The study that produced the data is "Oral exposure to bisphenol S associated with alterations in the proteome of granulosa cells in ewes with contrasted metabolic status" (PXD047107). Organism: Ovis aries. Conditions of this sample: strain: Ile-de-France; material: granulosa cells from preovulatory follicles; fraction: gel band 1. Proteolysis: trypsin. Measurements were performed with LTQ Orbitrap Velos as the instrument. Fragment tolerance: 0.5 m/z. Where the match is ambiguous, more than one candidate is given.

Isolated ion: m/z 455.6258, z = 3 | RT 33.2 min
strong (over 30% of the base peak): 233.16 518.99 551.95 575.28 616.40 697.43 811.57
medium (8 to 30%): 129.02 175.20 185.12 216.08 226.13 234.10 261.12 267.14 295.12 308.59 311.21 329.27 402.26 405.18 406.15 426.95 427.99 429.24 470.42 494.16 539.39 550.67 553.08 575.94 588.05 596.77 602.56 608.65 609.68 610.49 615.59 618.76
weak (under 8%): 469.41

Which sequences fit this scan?
* SKLPKPVQNLIK	99%

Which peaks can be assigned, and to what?
y5 615.59 | y7 811.57 | y9²⁺ 518.99 | y10²⁺ 575.28 | y11³⁺ 426.95 | b2 216.08 | b3 329.27 | y4-H2O 469.41 | b3-H2O 311.21 | y8²⁺ or y4-NH3 470.42

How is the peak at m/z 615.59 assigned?
Ion y5 is the peak at m/z 615.59: the last 5 residues (QNLIK), charge 1+.

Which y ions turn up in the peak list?
y5, y7, y9, y10 and y11.